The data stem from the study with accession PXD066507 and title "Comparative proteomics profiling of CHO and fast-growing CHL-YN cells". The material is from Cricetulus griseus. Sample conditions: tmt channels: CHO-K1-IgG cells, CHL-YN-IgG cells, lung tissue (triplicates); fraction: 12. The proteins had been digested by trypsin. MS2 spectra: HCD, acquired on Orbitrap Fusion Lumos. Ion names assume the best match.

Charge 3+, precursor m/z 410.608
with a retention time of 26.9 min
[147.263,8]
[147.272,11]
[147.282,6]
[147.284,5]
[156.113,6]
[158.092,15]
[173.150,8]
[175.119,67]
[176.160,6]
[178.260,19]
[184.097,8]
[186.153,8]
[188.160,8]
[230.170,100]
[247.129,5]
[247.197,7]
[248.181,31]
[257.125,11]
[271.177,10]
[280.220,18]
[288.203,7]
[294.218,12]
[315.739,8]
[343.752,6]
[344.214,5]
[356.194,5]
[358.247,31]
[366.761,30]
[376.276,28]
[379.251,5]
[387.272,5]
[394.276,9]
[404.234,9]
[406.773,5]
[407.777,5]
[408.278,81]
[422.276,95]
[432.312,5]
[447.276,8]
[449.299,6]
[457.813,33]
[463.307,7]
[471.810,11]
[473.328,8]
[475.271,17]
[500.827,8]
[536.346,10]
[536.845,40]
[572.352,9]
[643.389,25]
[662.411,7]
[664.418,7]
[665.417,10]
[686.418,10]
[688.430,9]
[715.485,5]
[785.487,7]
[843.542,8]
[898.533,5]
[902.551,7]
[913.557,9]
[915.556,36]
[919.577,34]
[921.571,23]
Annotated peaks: 175.119 y1, 288.203 y2, 387.272 y3, 572.352 y5, 643.389 y6, 294.218 b1++, 715.485 b3, 358.247 b3++, 843.542 b4, 422.276 b4++, 471.810 b5++, 158.092 y1-NH3, 271.177 y2-NH3, 257.125 int AGQ, 356.194 int AGQV, 230.170 whole tag
Proposed sequence: [TMT6plex]-K[TMT6plex]AGQVIR
Confidence in the match: firm, 99%
Mods: a TMT 6/10/11-plex tag on the N-terminus and a TMT 6/10/11-plex tag on K1; Bonds covered: 6 of 6; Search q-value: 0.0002